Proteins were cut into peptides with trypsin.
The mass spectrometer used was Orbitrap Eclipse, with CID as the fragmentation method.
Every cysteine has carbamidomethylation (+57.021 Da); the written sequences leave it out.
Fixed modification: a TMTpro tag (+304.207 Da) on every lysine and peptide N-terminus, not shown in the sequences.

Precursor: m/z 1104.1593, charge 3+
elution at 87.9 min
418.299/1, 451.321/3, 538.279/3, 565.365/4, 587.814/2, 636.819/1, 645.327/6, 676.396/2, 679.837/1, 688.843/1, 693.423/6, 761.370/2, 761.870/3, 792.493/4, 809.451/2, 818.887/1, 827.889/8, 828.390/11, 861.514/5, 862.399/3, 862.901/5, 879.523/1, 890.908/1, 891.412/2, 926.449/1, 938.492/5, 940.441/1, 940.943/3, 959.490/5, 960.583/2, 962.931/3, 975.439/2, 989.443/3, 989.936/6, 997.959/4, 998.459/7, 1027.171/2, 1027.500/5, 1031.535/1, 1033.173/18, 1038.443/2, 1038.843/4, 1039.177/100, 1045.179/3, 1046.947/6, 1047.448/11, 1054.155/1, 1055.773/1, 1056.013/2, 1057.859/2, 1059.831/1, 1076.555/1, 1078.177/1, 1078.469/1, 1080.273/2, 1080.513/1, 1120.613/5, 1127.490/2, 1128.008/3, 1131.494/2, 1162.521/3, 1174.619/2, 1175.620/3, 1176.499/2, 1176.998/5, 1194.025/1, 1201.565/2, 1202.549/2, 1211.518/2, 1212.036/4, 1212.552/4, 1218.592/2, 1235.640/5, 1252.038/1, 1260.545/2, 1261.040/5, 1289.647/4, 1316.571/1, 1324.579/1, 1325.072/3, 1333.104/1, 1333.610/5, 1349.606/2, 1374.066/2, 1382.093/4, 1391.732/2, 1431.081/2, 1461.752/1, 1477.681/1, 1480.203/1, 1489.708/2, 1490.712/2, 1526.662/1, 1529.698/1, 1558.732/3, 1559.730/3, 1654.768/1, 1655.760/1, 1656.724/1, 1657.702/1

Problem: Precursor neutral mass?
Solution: (m/z − 1.00728) × 3 = 3309.456 Da.

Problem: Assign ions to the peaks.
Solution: 451.321 y1, 565.365 y2, 693.423 y3, 792.493 y4, 959.490 y5, 1218.592 y7, 1333.610 y8, 1489.708 y10, 418.299 b1, 809.451 b4, 938.492 b5, 538.279 b6++, 1174.619 b7, 587.814 b7++, 1289.647 b8, 645.327 b8++, 688.843 b9++, 1654.768 b11, 827.889 b11++, 1046.947 b15++, 1176.499 b17++, 676.396 y3-NH3, 861.514 y5-H3PO4, 960.583 y6-H3PO4, 1120.613 y7-H3PO4, 1201.565 y7-NH3, 1235.640 y8-H3PO4, 1391.732 y10-H3PO4, 1558.732 y11-H3PO4, 636.819 b8-NH3++, 679.837 b9-H2O++, 761.370 b10-H2O++, 818.887 b11-H2O++, 862.399 b12-H3PO4++, 890.908 b13-H3PO4++, 940.441 b14-H3PO4++, 997.959 b15-H3PO4++, 1038.443 b15-NH3++, 1260.545 b19-H3PO4++, 1324.579 b20-H3PO4++, 761.870 b10-H2O++ isotope, 828.390 b11++ isotope, 862.901 b12-H3PO4++ isotope, 891.412 b13-H3PO4++ isotope, 998.459 b15-H3PO4++ isotope, 1047.448 b15++ isotope, 1175.620 b7 isotope, 1261.040 b19-H3PO4++ isotope, 1325.072 b20-H3PO4++ isotope, 1490.712 y10 isotope, 1559.730 y11-H3PO4 isotope, 1655.760 b11 isotope

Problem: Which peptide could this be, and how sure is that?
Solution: LYNNEHVDSYDS(+79.97)GVDCVS(+79.97)VQNK (90%); LYNNEHVDS(+79.97)YDSGVDCVS(+79.97)VQNK (5%)
The doubt is over which residue is modified.

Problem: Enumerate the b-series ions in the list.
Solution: b1, b4, b5, b6, b7, b8, b9, b11, b15 and b17.

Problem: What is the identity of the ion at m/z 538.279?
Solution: Identity of m/z 538.279: b6++ - the first 6 residues (LYNNEH), charge 2+.